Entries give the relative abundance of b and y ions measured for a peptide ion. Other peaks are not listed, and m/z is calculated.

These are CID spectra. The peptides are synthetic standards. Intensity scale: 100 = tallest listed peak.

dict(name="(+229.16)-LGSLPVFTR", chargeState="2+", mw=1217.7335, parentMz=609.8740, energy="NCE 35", msms=[
    (175.119, 5, "y1"),
    (276.167, 2, "y2"),
    (343.254, 25, "b1"),
    (400.276, 13, "b2"),
    (423.235, 5, "y3"),
    (487.308, 32, "b3"),
    (522.303, 2, "y4"),
    (600.392, 78, "b4"),
    (619.356, 33, "y5"),
    (697.445, 8, "b5"),
    (732.440, 13, "y6"),
    (796.513, 77, "b6"),
    (819.472, 15, "y7"),
    (876.494, 100, "y8"),
    (943.581, 36, "b7"),
    (1044.629, 22, "b8")
])

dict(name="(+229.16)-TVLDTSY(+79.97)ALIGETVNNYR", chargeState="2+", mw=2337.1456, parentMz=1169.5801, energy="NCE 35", msms=[
    (331.218, 3, "b1"),
    (338.182, 1, "y2"),
    (430.286, 21, "b2"),
    (452.225, 6, "y3"),
    (543.370, 24, "b3"),
    (566.268, 15, "y4"),
    (658.397, 100, "b4"),
    (665.337, 10, "y5"),
    (746.845, 9, "y12++"),
    (759.445, 11, "b5"),
    (766.384, 40, "y6"),
    (840.885, 1, "y14++"),
    (846.477, 7, "b6"),
    (895.427, 11, "y7"),
    (898.399, 1, "y15++"),
    (952.448, 93, "y8"),
    (954.941, 10, "y16++"),
    (1004.475, 2, "y17++"),
    (1065.532, 32, "y9"),
    (1089.507, 15, "b7"),
    (1160.544, 31, "b8"),
    (1178.616, 12, "y10"),
    (1249.654, 18, "y11"),
    (1273.628, 30, "b9"),
    (1386.712, 42, "b10"),
    (1443.733, 5, "b11"),
    (1492.683, 9, "y12"),
    (1572.776, 14, "b12"),
    (1579.715, 9, "y13"),
    (1673.824, 1, "b13"),
    (1680.763, 48, "y14"),
    (1772.892, 2, "b14"),
    (1795.790, 13, "y15"),
    (1886.935, 2, "b15"),
    (1908.874, 8, "y16")
])

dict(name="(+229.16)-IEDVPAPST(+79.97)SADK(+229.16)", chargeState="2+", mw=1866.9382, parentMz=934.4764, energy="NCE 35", msms=[
    (343.254, 9, "b1"),
    (376.276, 38, "y1"),
    (459.213, 2, "y6++"),
    (472.297, 8, "b2"),
    (491.303, 5, "y2"),
    (507.739, 2, "y7++"),
    (562.340, 4, "y3"),
    (587.324, 100, "b3"),
    (591.784, 2, "y9++"),
    (649.372, 28, "y4"),
    (686.392, 78, "b4"),
    (698.832, 3, "y11++"),
    (763.353, 2, "y12++"),
    (783.445, 5, "b5"),
    (830.386, 14, "y5"),
    (854.482, 34, "b6"),
    (917.418, 33, "y6"),
    (951.535, 2, "b7"),
    (1014.471, 19, "y7"),
    (1038.567, 3, "b8"),
    (1085.508, 19, "y8"),
    (1182.561, 40, "y9"),
    (1281.629, 25, "y10"),
    (1377.650, 5, "b11"),
    (1396.656, 3, "y11"),
    (1492.677, 13, "b12")
])

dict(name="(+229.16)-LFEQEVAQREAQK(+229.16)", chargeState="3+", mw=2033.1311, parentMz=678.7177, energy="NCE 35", msms=[
    (343.254, 16, "b1"),
    (376.276, 17, "y1"),
    (430.761, 3, "y5++"),
    (490.323, 12, "b2"),
    (494.790, 5, "y6++"),
    (504.334, 16, "y2"),
    (530.309, 6, "y7++"),
    (575.371, 27, "y3"),
    (579.843, 77, "y8++"),
    (619.365, 27, "b3"),
    (644.365, 9, "y9++"),
    (665.869, 14, "b9++"),
    (704.414, 23, "y4"),
    (708.394, 52, "y10++"),
    (730.391, 14, "b10++"),
    (747.424, 14, "b4"),
    (765.909, 6, "b11++"),
    (772.915, 19, "y11++"),
    (829.939, 20, "b12++"),
    (846.449, 100, "y12++"),
    (860.515, 3, "y5"),
    (876.466, 50, "b5"),
    (975.535, 17, "b6"),
    (988.574, 2, "y6"),
    (1046.572, 12, "b7"),
    (1059.611, 2, "y7"),
    (1158.679, 3, "y8"),
    (1174.631, 5, "b8")
])

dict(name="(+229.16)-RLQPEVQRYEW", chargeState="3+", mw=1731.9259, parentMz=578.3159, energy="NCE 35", msms=[
    (205.097, 8, "y1"),
    (314.211, 25, "b3++"),
    (427.258, 100, "b5++"),
    (476.793, 42, "b6++"),
    (497.203, 8, "y3"),
    (499.355, 25, "b2"),
    (505.241, 17, "y7++"),
    (540.822, 50, "b7++"),
    (553.767, 33, "y8++"),
    (618.872, 17, "b8++"),
    (627.414, 17, "b3"),
    (653.304, 8, "y4"),
    (764.925, 33, "b10++"),
    (781.363, 42, "y5"),
    (880.431, 50, "y6"),
    (1106.526, 25, "y8")
])

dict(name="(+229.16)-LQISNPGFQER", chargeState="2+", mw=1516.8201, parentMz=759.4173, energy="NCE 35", msms=[
    (304.162, 2, "y2"),
    (343.254, 37, "b1"),
    (432.220, 4, "y3"),
    (471.313, 72, "b2"),
    (579.289, 7, "y4"),
    (584.397, 40, "b3"),
    (636.310, 7, "y5"),
    (671.429, 32, "b4"),
    (733.363, 78, "y6"),
    (785.472, 100, "b5"),
    (847.406, 23, "y7"),
    (882.525, 4, "b6"),
    (934.438, 82, "y8"),
    (939.546, 21, "b7"),
    (1047.522, 55, "y9"),
    (1086.615, 22, "b8"),
    (1175.580, 70, "y10"),
    (1214.673, 10, "b9"),
    (1343.716, 25, "b10")
])

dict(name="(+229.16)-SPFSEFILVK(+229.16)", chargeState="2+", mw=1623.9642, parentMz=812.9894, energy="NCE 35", msms=[
    (317.202, 30, "b1"),
    (376.276, 58, "y1"),
    (475.344, 43, "y2"),
    (532.831, 6, "y7++"),
    (561.323, 11, "b3"),
    (588.428, 60, "y3"),
    (648.355, 11, "b4"),
    (654.892, 3, "y9++"),
    (701.512, 33, "y4"),
    (777.398, 48, "b5"),
    (848.581, 41, "y5"),
    (924.466, 49, "b6"),
    (977.623, 16, "y6"),
    (1037.551, 59, "b7"),
    (1064.655, 25, "y7"),
    (1150.635, 57, "b8"),
    (1211.724, 6, "y8"),
    (1249.703, 42, "b9"),
    (1308.776, 100, "y9")
])

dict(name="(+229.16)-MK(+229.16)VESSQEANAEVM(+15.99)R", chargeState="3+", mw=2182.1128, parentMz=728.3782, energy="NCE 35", msms=[
    (624.855, 50, "b7++"),
    (817.537, 100, "b3"),
    (881.956, 100, "b12++"),
    (931.490, 50, "b13++")
])